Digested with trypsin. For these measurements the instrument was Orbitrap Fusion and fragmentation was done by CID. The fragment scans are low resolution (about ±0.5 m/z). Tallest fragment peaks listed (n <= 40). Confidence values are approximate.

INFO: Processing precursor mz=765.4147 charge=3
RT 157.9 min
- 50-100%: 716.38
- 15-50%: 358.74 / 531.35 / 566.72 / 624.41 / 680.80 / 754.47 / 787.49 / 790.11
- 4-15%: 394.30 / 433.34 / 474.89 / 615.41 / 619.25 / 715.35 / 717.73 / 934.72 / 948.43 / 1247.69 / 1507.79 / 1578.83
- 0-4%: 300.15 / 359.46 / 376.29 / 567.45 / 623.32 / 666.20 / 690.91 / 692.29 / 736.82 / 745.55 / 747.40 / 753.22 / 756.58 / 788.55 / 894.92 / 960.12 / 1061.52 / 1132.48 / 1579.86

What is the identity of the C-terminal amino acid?
Lysine, written K.

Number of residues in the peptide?
It has 16 residues.

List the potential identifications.
(tmt)-TMTEQQLADLFAPWGK(tmt) (prob. 0.99)

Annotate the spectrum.
y4	716.38
b12++	790.11
b10++	680.80
b11++	754.47
b9++	624.41
y5	787.49
b7++	531.35
y4++	358.74
b8++	566.72
b12	1578.83
y6	934.72
y2	433.34
y5++	394.30
b9	1247.69
b6	948.43
b9-H2O++	615.41
b11	1507.79
b15++	960.12
y5 M+1	788.55
y1	376.29
b7	1061.52
b8	1132.48
b4	692.29
b12 M+1	1579.86
b11-H2O++	745.55